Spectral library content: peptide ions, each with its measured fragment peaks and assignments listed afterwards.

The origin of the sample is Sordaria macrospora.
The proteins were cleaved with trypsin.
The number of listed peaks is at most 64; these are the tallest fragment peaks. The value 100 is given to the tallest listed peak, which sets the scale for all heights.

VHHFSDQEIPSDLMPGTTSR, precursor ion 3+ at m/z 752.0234
157.094,2.18 175.118,3.11[y1] 185.092,3.17[int. PS] 196.841,1.52 197.129,1.41
237.134,3.27[b2] 244.093,1.91[int. DQ] 263.106,3.56 282.109,4.96[int. PSD-H2O] 285.135,2.00[int. HF]
300.119,23.62[int. PSD] 356.184,1.73[b3-H2O] 374.194,7.15[b3] 385.208,6.93 407.157,2.75
413.203,14.79[int. IPSD] 426.692,1.62 468.246,5.22[int. QEIP] 486.242,2.09 487.192,2.65[int. HFSD]
491.215,3.49 497.282,1.68 516.250,1.54 521.266,9.56[b4] 544.244,6.16[int. PSDLM]
555.327,3.13 600.308,1.82[y6-H2O] 601.297,4.01[y6-NH3] 605.303,1.70 608.294,2.08[b5]
615.251,1.33 618.320,100.00[y6] 633.306,4.16 688.382,2.85 696.807,1.33[b12 2+]
697.316,3.51 723.320,8.30[b6] 734.350,3.59 740.349,1.41 744.293,6.98
749.363,20.02[y7] 834.370,1.41 849.385,2.52 851.380,17.07[b7] 857.387,3.41
858.378,2.78 862.445,17.14[y8] 881.363,2.00 899.365,1.45 952.419,8.27
962.397,1.56 963.415,7.71 977.470,10.72[y9] 980.422,67.43[b8] 994.448,1.54
1064.504,16.59[y10] 1074.460,1.83 1075.478,4.06 1093.507,47.29[b9] 1117.533,1.31
1143.543,5.27[y11-H2O] 1161.555,95.51[y11] 1393.612,3.09 1637.735,1.68
Match probability: 99%

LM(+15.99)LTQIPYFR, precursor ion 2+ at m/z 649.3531
101.071,1.87[immonium Q] 120.081,4.69[immonium F] 126.465,1.78 129.102,2.80 136.076,7.86[immonium Y]
147.112,1.61 159.091,1.57 169.133,7.65 175.119,8.91[y1] 180.102,80.57
190.053,7.03 196.556,4.97 197.128,11.49[b2-CH4SO] 201.087,1.65 201.123,1.43
212.102,1.46 215.139,2.57[int. LT] 216.097,1.54 233.132,7.09[a2] 240.097,1.42
244.100,11.63 261.126,46.88[b2] 305.159,1.88[y2-NH3] 310.211,1.99[b3-CH4SO] 311.172,3.56
318.111,3.69 322.186,2.67[y2] 325.187,3.13[int. LTQ-H2O] 343.197,3.67[int. LTQ] 344.160,1.57
355.127,1.50 362.174,1.90[int. M(+15.99)LT] 369.138,11.92 372.160,1.67 374.210,9.52[b3]
387.133,12.27 405.144,2.89 441.214,2.56 457.245,5.16[b4-H2O] 459.221,2.18
469.211,5.18 472.220,2.30 475.261,2.54[b4] 485.249,4.56[y3] 490.230,1.61[int. M(+15.99)LTQ]
500.214,1.82 565.278,11.88[y4-NH3] 582.303,78.42[y4] 585.305,2.32[b5-H2O] 603.314,4.82[b5]
608.348,2.10 617.356,9.20[p-CH4SO 2+] 631.368,4.52 678.347,1.45 695.387,26.46[y5]
701.347,2.13 805.430,1.66 806.409,5.19 823.445,33.01[y6] 906.474,1.63[y7-H2O]
924.491,64.55[y7] 1019.567,2.91[y8-H2O] 1020.538,2.43 1037.576,100.00[y8]
Match probability: 99%

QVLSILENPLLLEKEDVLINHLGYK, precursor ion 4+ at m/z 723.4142
199.180,10.09[int. IL-CO] 200.139,33.33[a2] 201.123,17.07[int. LS] 210.124,8.32[b2-H2O] 211.144,7.03[int. PL]
215.139,7.16[int. LE-CO] 226.082,6.99 227.175,7.26[int. IL] 228.134,19.64[b2] 243.133,12.45[int. LE]
296.196,14.22[int. LSI-H2O] 314.207,5.11[int. LSI] 323.208,4.74[b3-H2O] 324.191,9.14[b3-NH3] 324.228,6.11[int. PLL]
341.218,5.66[b3] 357.176,6.24[int. LEN] 367.197,11.73[y3] 392.229,4.50 393.213,13.72
403.164,7.79 410.236,6.15[b4-H2O] 411.222,9.35[b4-NH3] 480.282,12.43[y4] 505.313,6.08
506.293,6.82 523.322,17.07[b5-H2O] 617.339,11.52[y5] 636.410,12.10[b6-H2O] 714.362,6.99[y6-NH3]
727.900,5.54 731.380,34.01[y6] 765.448,14.90[b7-H2O] 784.428,4.92 827.451,9.12[y7-NH3]
844.470,30.03[y7] 848.473,5.51 862.479,5.36 879.492,32.32[b8-H2O] 940.530,6.71[y8-NH3]
946.369,8.03 949.036,4.85[y16 2+] 957.551,27.83[y8] 998.561,5.51 1037.581,6.09
1056.626,9.87[y9] 1111.084,4.46 1119.129,11.13[y19 2+] 1119.604,20.73 1150.655,5.59
1171.642,7.67[y10] 1172.627,4.79 1175.668,7.58[y20 2+] 1176.153,20.02 1300.696,17.94[y11]
1428.771,22.24[y12] 1557.836,20.97[y13] 1558.803,6.06 1670.898,31.25[y14] 1783.977,43.09[y15]
1994.128,100.00[y17] 2090.156,6.22[y18-H2O] 2108.163,48.49[y18] 2219.188,15.10[y19-H2O]
Match probability: 99%

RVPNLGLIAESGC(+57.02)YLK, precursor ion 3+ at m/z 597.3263
126.483,1.06 129.102,2.45[y1-H2O] 130.086,3.69[y1-NH3] 133.043,1.21[immonium C(cam)] 136.076,4.03[immonium Y]
147.113,4.98[y1] 157.133,4.61[int. IA-CO] 173.092,4.04[int. AE-CO] 185.128,4.83[int. IA] 187.144,2.99
199.181,1.89 201.087,4.40[int. AE] 215.139,3.66 256.177,2.10[b2] 260.196,4.36[y2]
290.681,2.78[b5 2+] 305.090,1.58[int. SGC(+57.02)] 319.191,6.93[b6 2+] 324.099,1.01[int. C(+57.02)Y] 375.736,2.50[b7 2+]
377.146,2.37 381.121,3.20[int. GC(+57.02)Y] 416.125,2.53 418.262,1.05 423.259,5.63[y3]
467.272,15.19[b4] 468.157,1.35[int. SGC(+57.02)Y] 488.178,2.29 552.363,1.25[a5] 579.183,1.30
580.358,1.99[b5] 581.242,1.15 583.291,3.39[y4] 609.385,2.60[a6] 624.296,1.69
637.378,67.97[b6] 640.312,12.96[y5] 705.436,1.31 722.466,35.25[a7] 727.341,31.71[y6]
750.461,100.00[b7] 753.328,3.79 781.309,1.00 821.494,1.29 835.551,10.75[a8]
838.375,6.78[y7-H2O] 856.387,31.81[y7] 863.545,16.69[b8] 866.425,1.40 906.576,1.14
909.410,3.34[y8-H2O] 927.422,66.06[y8] 934.578,5.61[b9] 1040.504,16.19[y9] 1063.618,1.26[b10]
1153.569,1.10
Match probability: 99%

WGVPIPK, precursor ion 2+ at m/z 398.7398
70.066,28.47[immonium P] 72.082,5.86[immonium V] 84.082,8.79[immonium K-NH3] 86.097,1.81[immonium L/I] 87.058,1.01
88.261,1.07 101.107,1.68[immonium K] 126.473,1.85 126.490,1.29 129.102,9.20[y1-H2O]
130.065,6.49 130.087,2.05[y1-NH3] 132.080,17.21 147.113,9.58[y1] 159.092,49.32[immonium W]
170.060,58.45 183.149,17.80[int. PI-CO] 184.113,5.67 196.978,5.74 199.087,1.33
211.145,6.16[int. PI] 226.155,16.53[y2-H2O] 227.082,15.69 227.138,1.66[y2-NH3] 244.108,23.65[b2]
244.166,100.00[y2] 254.150,8.05[int. GVP] 298.156,8.56 326.150,15.32 339.237,1.83[y3-H2O]
343.178,1.43[b3] 390.225,21.34[p-NH3 2+] 395.208,1.53 423.203,6.45 438.234,1.71
454.243,1.31 454.302,18.87[y4] 478.158,1.37 496.722,1.25 508.292,2.33
536.286,3.14 553.369,2.09[y5] 569.310,2.99 610.393,15.91[y6] 648.372,2.52
723.752,1.33
Match probability: 99%